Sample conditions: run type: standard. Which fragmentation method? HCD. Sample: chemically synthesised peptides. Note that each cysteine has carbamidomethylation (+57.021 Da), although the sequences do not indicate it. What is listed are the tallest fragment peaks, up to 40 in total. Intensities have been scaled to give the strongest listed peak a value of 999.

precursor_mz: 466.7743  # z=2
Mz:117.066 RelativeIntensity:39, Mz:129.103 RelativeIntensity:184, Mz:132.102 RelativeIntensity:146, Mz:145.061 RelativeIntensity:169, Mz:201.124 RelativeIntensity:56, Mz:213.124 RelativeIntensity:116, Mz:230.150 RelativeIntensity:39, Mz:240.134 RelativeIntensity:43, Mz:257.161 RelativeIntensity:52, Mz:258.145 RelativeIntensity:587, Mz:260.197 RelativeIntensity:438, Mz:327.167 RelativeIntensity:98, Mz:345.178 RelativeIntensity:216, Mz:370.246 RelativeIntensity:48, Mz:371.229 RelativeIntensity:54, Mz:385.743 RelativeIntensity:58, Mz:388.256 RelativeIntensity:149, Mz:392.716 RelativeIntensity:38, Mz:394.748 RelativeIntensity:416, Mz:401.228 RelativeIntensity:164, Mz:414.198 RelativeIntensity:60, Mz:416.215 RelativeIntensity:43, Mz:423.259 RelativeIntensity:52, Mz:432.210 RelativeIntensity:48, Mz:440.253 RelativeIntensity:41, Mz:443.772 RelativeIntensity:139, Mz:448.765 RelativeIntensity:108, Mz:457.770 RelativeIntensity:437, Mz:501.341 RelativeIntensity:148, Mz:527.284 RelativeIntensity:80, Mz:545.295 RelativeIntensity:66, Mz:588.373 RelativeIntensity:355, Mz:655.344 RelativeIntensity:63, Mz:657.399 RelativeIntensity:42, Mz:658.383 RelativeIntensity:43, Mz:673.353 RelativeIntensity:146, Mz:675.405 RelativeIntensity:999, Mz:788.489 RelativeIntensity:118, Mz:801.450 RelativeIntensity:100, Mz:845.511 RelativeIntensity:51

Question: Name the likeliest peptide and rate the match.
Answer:
* SGLSSLQKL	almost certain

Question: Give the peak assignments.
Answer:
* 117.066 = a2
* 132.102 = y1
* 145.061 = b2
* 201.124 = int(LS)
* 230.150 = a3
* 240.134 = b3-H2O
* 257.161 = int(QK)
* 258.145 = b3
* 260.197 = y2
* 327.167 = b4-H2O
* 345.178 = b4
* 370.246 = y3-H2O
* 371.229 = y3-NH3
* 385.743 = y7-H2O^2
* 388.256 = y3
* 392.716 = b8-NH3^2
* 394.748 = y7^2
* 401.228 = b8^2
* 414.198 = b5-H2O
* 416.215 = int(SSLQ)
* 423.259 = y8^2
* 432.210 = b5
* 457.770 = prec-H2O^2
* 501.341 = y4
* 527.284 = b6-H2O
* 545.295 = b6
* 588.373 = y5
* 655.344 = b7-H2O
* 657.399 = y6-H2O
* 658.383 = y6-NH3
* 673.353 = b7
* 675.405 = y6
* 788.489 = y7
* 801.450 = b8
* 845.511 = y8

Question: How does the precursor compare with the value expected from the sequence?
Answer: m/z (calc) = 466.7742; error = +0.2 ppm.